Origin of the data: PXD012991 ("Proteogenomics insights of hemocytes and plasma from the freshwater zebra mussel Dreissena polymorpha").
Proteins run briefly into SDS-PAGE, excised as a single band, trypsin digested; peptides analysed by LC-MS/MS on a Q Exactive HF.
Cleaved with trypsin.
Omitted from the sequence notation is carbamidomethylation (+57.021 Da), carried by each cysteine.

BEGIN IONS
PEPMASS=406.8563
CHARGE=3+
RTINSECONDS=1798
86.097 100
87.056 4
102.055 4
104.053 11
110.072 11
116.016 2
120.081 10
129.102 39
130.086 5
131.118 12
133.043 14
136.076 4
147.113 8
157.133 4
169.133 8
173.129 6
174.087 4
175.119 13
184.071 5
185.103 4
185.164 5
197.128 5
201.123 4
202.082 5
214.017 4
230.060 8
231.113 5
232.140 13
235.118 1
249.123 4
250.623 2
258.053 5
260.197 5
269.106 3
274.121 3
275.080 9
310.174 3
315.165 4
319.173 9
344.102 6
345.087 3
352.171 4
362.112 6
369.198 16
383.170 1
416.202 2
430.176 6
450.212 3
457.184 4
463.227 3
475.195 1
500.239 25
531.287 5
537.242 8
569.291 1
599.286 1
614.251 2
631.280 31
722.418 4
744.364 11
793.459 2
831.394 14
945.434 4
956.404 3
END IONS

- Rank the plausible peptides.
  ICNSLMMHGR
Match probability: 99%

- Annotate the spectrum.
  Imm-L/I = 86.097; Imm-N = 87.056; Imm-M = 104.053; Imm-H = 110.072; Imm-C(cam) = 133.043; int. SL-CO = 173.129; int. NS-CO = 174.087; y1 = 175.119; int. NS-H2O = 184.071; y3^2 = 185.103; int. SL = 201.123; int. NS = 202.082; y2 = 232.140; y4^2 = 250.623; int. MH = 269.106; b2 = 274.121; int. CN = 275.080; int. NSL = 315.165; int. CNS-H2O = 344.102; y3-NH3 = 352.171; int. CNS = 362.112; y3 = 369.198; y7^2 = 416.202; b4-H2O = 457.184; b4 = 475.195; y4 = 500.239; y5-NH3 = 614.251; y5 = 631.280; y6 = 744.364; y7 = 831.394; y8 = 945.434